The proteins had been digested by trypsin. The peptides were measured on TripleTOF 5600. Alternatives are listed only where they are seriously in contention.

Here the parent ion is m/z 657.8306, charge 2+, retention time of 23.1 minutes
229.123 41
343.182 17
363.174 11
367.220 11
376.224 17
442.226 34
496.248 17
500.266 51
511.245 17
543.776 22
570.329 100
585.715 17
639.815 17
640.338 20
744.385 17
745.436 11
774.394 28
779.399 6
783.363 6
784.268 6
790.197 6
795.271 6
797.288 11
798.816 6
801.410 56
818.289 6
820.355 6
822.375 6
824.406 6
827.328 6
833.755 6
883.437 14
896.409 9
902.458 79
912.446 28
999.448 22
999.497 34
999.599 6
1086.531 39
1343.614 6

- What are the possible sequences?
  LDSPTGSSPPTQK [very high]

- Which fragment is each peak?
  {"b2": 229.123, "y3": 376.224, "b5-H2O": 496.248, "y10(2+)": 500.266, "y11(2+)": 543.776, "y5": 570.329, "y6-NH3": 640.338, "y7": 744.385, "y8": 801.410, "y9": 902.458, "y10": 999.497, "y11": 1086.531}